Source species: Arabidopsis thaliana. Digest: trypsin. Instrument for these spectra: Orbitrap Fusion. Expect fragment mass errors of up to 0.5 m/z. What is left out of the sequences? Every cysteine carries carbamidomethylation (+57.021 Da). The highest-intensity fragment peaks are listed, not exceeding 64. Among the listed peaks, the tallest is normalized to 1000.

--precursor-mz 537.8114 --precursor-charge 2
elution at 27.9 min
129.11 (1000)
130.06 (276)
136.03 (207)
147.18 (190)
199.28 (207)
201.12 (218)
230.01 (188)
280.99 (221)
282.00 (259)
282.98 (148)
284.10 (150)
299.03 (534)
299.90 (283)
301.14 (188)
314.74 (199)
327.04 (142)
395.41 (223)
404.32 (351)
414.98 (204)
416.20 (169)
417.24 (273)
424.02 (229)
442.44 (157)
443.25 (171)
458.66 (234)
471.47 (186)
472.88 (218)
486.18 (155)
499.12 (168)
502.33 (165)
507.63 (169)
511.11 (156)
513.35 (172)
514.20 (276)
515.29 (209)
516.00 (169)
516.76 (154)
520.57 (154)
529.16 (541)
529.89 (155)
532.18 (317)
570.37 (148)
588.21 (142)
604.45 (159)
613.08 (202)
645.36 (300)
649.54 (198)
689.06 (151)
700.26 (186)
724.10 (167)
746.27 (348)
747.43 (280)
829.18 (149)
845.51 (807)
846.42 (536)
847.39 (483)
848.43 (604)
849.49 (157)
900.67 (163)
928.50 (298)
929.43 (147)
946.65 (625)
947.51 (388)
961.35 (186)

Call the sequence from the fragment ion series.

In neutral form, the 2+ precursor at m/z 537.8114 has a mass of 1073.608 Da.

Take water plus a proton (19.018) as the start and read the y series from the C-terminus:
y1 147.18: +128.16 = K/Q
y? 404.32: +257.14 = maybe A + W, or C(+57.02) + P, or E + K/Q, or R + T; order not shown
y? 532.18: +127.86 = K/Q
y? 645.36: +113.18 = L/I
y? 746.27: +100.91 = T
y? 845.51: +99.24 = V
y? 946.65: +101.14 = T
Taking the last y ion from MH+ leaves 127.97 = K/Q

From the N-terminus, the b series, with one proton (1.007) as its origin:
b2 230.01: +229.00 = maybe D + N, or K/Q + T; order not shown
b? 928.50: +698.49 = a gap that this step does not resolve
Delta (MH+ - H2O - last b): 128.10 = K/Q

Result: (K/Q)TVTL(K/Q){257.14}(K/Q), incomplete where a mass is shown. L = Leu or Ile.

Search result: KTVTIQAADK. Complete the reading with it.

257.14 = AAD (calculated 257.101)
Whole peptide: calculated 1073.608 Da, measured 1073.608.

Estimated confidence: 99%
Fragment annotation: y1 147.18 | y4 404.32 | y5 532.18 | y6 645.36 | y7 746.27 | y8 845.51 | y9 946.65 | b2 230.01 | b9 928.50 | y1-H2O 129.11 | p-H2O++ 529.16 | y8 isotope 846.42 | b9 isotope 929.43 | y9 isotope 947.51